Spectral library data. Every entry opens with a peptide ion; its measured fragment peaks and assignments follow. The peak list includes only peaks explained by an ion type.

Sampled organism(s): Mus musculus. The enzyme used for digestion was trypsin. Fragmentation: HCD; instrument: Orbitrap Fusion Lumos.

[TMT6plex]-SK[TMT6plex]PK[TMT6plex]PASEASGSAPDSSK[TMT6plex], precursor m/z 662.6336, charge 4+
185.092 19 int PD-CO
213.087 21 int PD
230.170 69 whole tag
300.120 9 int PDS
337.734 8 b2 2+
372.708 7 y5-H2O 2+
376.276 28 y1
381.714 41 y5 2+
463.308 36 y2
504.984 28 b8 3+
528.663 23 b9 3+
550.341 100 y3
557.674 33 b10 3+
564.889 18 b4 2+
576.681 33 b11 3+
577.015 42 b11 3+ 13C
605.693 28 b12 3+
647.357 9 y4-H2O
648.935 13 b6 2+
656.448 9 b2-H2O
665.367 71 y4
674.460 14 b2
756.973 53 b8 2+
762.420 99 y5
792.490 19 b9 2+
836.007 16 b10 2+
864.518 33 b11 2+
899.029 22 b12-H2O 2+
908.034 51 b12 2+
934.544 8 b13-H2O 2+
943.551 8 b13 2+
944.054 13 b13 2+ 13C
How sure: firm

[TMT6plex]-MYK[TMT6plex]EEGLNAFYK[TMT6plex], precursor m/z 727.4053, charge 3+
120.081 9 imm. F
136.076 5 imm. Y
230.170 100 whole tag
333.216 6 a1
361.211 12 b1
376.276 42 y1
524.275 6 b2
539.341 13 y2
570.313 15 b5 2+
598.825 10 b6 2+
599.326 12 b6 2+ 13C
686.408 16 y3
712.388 30 b8 2+
712.889 33 b8 2+ 13C
721.400 5 p-H2O 3+
747.906 10 b9 2+
757.446 8 y4
821.438 7 b10 2+
871.489 8 y5
1041.593 8 y7
How sure: firm

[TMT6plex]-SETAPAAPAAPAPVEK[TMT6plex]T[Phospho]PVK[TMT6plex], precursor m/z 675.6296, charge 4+
141.102 28 int AP-CO
169.097 55 int AP
169.134 7 int PV-CO
197.128 4 int PV
230.170 30 whole tag
240.134 32 int APA
317.202 4 b1
337.188 4 int PAAP
376.276 25 y1
408.224 5 int PAAPA
446.245 11 b2
475.345 4 y2
479.283 4 y8 3+
479.617 4 y8 3+ 13C
506.850 9 y5-H3PO4 2+
529.283 5 b3-H2O
547.293 24 b3
571.371 13 y6-H3PO4 2+
572.397 49 y3
590.335 11 a4
600.319 10 b4-H2O
618.330 100 b4
620.905 4 y7-H3PO4 2+
655.434 13 y4-H3PO4
669.432 48 y8-H3PO4 2+
704.951 15 y9-H3PO4 2+
715.383 9 b5
718.420 12 y8 2+
753.477 61 y10-H3PO4 2+
758.425 15 a6
786.420 66 b6
788.995 10 y11-H3PO4 2+
802.465 13 y10 2+
824.514 4 y12-H3PO4 2+
829.462 11 a7
851.519 5 int PAPVEK[TMT6plex]
857.457 86 b7
873.040 8 y13-H3PO4 2+
1025.546 6 b9
1096.583 5 b10
1337.854 4 y8-H3PO4
How sure: firm